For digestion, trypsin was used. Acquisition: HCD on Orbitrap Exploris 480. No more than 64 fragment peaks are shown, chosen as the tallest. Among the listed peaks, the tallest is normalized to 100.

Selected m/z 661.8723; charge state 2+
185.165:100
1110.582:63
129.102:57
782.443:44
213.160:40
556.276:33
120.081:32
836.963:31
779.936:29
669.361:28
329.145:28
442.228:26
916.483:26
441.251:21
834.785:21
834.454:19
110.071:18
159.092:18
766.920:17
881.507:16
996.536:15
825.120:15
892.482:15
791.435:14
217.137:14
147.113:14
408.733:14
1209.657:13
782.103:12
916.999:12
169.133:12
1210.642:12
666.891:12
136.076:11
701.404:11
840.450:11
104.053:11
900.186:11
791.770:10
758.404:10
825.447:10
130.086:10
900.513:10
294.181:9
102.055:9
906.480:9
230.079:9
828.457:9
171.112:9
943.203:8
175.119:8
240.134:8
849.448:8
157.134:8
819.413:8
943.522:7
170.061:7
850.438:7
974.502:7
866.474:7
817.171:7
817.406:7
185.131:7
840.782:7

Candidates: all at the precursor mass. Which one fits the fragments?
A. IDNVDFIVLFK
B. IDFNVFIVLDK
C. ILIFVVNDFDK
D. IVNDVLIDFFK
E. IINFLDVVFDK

IVNDVLIDFFK, choice D.

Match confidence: 99%
Fragment assignments: 120.081: immonium F, 129.102: y1-H2O+, 130.086: y1-NH3+, 147.113: y1+, 185.165: a2+, 213.160: b2+, 230.079: int(ND), 294.181: y2+, 329.145: int(VND), 441.251: y3+, 442.228: b4+, 556.276: y4+, 669.361: y5+, 782.443: y6+, 881.507: y7+, 996.536: y8+, 1110.582: y9+, 1209.657: y10+